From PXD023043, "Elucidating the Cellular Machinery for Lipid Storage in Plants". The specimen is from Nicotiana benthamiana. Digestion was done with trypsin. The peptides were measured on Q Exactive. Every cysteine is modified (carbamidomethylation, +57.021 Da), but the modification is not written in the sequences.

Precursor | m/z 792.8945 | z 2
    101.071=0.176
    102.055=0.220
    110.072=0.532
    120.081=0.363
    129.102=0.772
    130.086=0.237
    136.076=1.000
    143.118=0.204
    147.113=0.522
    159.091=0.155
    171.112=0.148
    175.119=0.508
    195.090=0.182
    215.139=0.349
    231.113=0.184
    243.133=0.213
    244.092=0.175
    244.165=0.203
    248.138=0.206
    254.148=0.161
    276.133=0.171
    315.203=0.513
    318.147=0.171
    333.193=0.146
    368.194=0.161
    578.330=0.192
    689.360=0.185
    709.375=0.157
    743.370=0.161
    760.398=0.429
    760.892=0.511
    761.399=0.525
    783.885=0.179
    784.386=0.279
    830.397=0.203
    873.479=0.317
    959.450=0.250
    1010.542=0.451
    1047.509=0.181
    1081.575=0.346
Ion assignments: 175.119 is y1, 689.360 is y6, 760.398 is y7, 873.479 is y8, 1010.542 is y9, 1081.575 is y10, 244.092 is b3, 743.370 is y7-17, 761.399 is b8-64, 760.892 is precursor-64^2, 783.885 is precursor-18^2, 784.386 is precursor-17^2, 318.147 is int GM(ox)I, 102.055 is immonium E, 110.072 is immonium H
Best match: ADGM(ox)IAHLASLAENR - 0.99
Modified residues: oxidation on M4
Elemental formula: C65H109N21O23S
Monoisotopic mass: 1583.7726 Da
Mass error: +1.2 ppm
Matched intensity: 41%
Backbone bonds with an ion: 7 of 14
Observed mass: 1583.774 Da